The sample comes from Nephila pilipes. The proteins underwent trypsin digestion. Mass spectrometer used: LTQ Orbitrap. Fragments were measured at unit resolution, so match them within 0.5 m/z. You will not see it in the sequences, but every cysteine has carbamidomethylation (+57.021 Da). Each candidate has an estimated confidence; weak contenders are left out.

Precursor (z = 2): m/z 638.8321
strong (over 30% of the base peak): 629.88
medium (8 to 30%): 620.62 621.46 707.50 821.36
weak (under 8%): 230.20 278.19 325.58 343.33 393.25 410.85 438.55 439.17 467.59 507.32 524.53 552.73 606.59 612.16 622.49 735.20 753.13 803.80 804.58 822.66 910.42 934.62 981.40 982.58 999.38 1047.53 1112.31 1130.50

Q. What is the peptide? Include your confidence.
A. QTLINSINDMK - very high, 99%

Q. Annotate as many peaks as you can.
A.
230.20,b2
278.19,y2
393.25,y3
438.55,b4-H2O
439.17,b4-NH3
507.32,y4
620.62,y5
629.88,precursor-H2O 2+
707.50,y6
804.58,y7-NH3
821.36,y7
934.62,y8
981.40,b9-H2O
999.38,b9
1047.53,y9

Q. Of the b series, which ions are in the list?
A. b2 and b9.

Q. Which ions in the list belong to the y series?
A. y2, y3, y4, y5, y6, y7, y8 and y9.